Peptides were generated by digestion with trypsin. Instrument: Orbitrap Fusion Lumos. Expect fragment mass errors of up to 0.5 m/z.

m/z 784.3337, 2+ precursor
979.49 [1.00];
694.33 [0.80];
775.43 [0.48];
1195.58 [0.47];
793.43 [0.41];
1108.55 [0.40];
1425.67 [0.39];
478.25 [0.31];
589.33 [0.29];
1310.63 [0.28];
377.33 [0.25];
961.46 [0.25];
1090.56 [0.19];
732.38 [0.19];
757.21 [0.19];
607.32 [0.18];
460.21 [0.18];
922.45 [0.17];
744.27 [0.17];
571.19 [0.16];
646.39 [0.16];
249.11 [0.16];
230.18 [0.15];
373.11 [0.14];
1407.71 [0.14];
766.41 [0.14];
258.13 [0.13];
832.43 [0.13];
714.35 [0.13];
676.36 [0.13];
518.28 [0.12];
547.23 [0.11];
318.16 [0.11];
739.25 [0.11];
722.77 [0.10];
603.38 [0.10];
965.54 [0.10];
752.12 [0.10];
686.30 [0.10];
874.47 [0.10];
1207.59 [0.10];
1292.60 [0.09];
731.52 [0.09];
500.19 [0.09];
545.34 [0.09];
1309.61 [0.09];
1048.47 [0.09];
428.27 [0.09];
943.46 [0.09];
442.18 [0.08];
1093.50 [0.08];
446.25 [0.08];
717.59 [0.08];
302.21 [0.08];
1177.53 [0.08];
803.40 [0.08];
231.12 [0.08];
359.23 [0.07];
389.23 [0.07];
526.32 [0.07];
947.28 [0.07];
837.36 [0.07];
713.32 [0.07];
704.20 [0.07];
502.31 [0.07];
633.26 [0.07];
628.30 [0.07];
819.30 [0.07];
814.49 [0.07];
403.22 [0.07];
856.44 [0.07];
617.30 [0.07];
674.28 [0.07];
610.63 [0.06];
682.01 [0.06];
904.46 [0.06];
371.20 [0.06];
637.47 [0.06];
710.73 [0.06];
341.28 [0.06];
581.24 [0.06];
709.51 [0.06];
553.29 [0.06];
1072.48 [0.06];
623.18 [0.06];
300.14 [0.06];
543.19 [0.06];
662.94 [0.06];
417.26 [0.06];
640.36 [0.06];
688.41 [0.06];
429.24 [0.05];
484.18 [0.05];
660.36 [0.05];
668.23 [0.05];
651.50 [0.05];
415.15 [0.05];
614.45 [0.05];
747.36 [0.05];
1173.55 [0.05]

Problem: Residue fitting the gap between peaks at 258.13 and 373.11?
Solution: Observed 114.98, residue mass 115.03, matched to aspartate (D).

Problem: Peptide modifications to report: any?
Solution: No modifications to list.

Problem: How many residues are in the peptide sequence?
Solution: The peptide is 15 residues long.

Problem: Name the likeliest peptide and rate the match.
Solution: {"AADDSEGEVSETKTE": "99%"}

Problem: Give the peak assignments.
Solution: y2 = 249.11 | y3 = 377.33 | y4 = 478.25 | y5 = 607.32 | y6 = 694.33 | y7 = 793.43 | y8 = 922.45 | y9 = 979.49 | y10 = 1108.55 | y11 = 1195.58 | y12 = 1310.63 | y13 = 1425.67 | y13^2 = 713.32 | b3 = 258.13 | b4 = 373.11 | b5 = 460.21 | b7 = 646.39 | b9 = 874.47 | b10 = 961.46 | y3-H2O = 359.23 | y6-H2O = 676.36 | y8-H2O = 904.46 | y11-H2O = 1177.53 | y12-H2O = 1292.60 | b5-H2O = 442.18 | b6-H2O = 571.19 | b7-H2O = 628.30 | b9-H2O = 856.44 | b10-H2O = 943.46 | b11-H2O = 1072.48 | b12-H2O = 1173.55 | a3 = 230.18 | a8 = 747.36 | b6 or y5-H2O = 589.33 | y10-H2O or b11 = 1090.56 | p-H2O^2 = 775.43

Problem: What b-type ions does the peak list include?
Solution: b3, b4, b5, b7, b9 and b10.

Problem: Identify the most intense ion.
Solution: m/z: 979.49 | Ion: y9 | Description: the last 9 residues (GEVSETKTE), charge 1+

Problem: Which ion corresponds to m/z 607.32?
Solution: The peak at m/z 607.32 is assigned to y5, which represents the last 5 residues (ETKTE), charge 1+.

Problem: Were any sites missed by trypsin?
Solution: Yes: after K13 (1 in all).